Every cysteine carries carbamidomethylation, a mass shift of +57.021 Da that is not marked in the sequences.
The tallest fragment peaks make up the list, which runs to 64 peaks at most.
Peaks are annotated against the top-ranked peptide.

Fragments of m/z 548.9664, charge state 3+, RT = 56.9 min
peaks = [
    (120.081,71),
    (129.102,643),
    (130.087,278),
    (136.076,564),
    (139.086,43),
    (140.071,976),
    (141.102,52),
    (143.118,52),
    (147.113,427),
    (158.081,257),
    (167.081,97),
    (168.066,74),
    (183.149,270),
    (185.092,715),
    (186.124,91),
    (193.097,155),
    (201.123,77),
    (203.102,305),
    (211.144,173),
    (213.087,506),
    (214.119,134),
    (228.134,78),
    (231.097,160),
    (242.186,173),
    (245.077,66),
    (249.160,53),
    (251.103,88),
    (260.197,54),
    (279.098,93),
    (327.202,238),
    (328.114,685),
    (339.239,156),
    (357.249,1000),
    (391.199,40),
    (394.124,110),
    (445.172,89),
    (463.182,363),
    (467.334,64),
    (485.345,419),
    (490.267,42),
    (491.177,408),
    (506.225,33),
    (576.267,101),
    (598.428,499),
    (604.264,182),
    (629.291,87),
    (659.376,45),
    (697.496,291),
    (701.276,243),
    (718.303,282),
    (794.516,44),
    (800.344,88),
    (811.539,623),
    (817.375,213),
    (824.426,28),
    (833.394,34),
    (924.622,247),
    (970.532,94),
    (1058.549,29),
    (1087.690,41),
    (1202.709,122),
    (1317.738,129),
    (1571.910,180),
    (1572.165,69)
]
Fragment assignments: y1-18 = 129.102, y1-17 = 130.087, imm. Y = 136.076, y1 = 147.113, internal PI-28 = 183.149, internal NV-28 = 186.124, a2 = 203.102, internal PI = 211.144, b2-18 = 213.087, internal NV = 214.119, internal LN = 228.134, b2 = 231.097, y2-18 = 242.186, internal DY-28 = 251.103, y2 = 260.197, internal DY = 279.098, internal LNV = 327.202, internal PDD = 328.114, y3-18 = 339.239, y3 = 357.249, internal YLN = 391.199, internal DDY = 394.124, y4-18 = 467.334, y4 = 485.345, internal YLNV = 490.267, internal PDDY = 491.177, internal DYLN = 506.225, y5 = 598.428, internal PDDYL = 604.264, y11^2 = 659.376, y6 = 697.496, internal PDDYLN = 718.303, y7-17 = 794.516, y7 = 811.539, y8 = 924.622, y9 = 1087.690, y10 = 1202.709, y11 = 1317.738
First choice: ETPDDYLNVLKPIK
ID confidence: high, 99%
Modified residues: none; Theoretical neutral mass: 1643.8770 Da; Explained intensity: 69%; Cleavages seen: 12 of 13

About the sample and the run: The sample analysed here came from Schistosoma mansoni. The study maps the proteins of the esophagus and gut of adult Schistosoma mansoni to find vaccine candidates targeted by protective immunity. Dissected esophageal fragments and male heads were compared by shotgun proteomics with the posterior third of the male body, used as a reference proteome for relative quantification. The sample: material: esophageal fragment; time: adult, 45 days after mouse infection. The digestion used trypsin.